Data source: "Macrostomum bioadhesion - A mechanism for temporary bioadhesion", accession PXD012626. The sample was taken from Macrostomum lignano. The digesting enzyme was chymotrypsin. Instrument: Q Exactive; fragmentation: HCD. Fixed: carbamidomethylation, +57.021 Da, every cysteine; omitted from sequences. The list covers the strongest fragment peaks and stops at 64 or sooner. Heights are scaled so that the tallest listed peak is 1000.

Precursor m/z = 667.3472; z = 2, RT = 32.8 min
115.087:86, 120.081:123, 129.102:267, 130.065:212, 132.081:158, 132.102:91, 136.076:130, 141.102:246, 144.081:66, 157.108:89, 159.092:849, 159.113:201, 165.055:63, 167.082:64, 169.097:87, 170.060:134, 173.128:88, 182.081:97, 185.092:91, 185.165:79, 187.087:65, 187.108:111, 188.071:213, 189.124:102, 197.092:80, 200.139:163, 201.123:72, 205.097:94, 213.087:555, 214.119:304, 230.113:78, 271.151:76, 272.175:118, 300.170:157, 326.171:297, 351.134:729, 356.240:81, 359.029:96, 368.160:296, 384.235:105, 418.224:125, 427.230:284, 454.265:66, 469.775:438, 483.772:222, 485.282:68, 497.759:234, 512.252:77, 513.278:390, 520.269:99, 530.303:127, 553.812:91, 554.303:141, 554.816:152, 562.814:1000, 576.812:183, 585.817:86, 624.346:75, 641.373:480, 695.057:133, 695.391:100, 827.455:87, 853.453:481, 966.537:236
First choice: RNIEKPDLWY, probability 0.99
Mods: none | Formula: C62H92N16O17 | Calculated mass: 1332.6826 Da | Mass error: -2.1 ppm | Explained intensity: 37% | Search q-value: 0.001 | Order not fixed by the main ion series: R1-N2, P6-D7
Assignments: 159.092 [imm W], 853.453 [b7], 641.373 [b5], 513.278 [b4], 326.171 [int PDL], 368.160 [y2], 427.230 [b7(2+)], 966.537 [b8], 483.772 [b8(2+)], 576.812 [b9(2+)], 136.076 [imm Y], 418.224 [b7-18(2+)], 384.235 [b3], 182.081 [y1], 356.240 [a3], 512.252 [int PDLW], 271.151 [b2], 624.346 [b5-17], 485.282 [a4], 454.265 [int KPDL]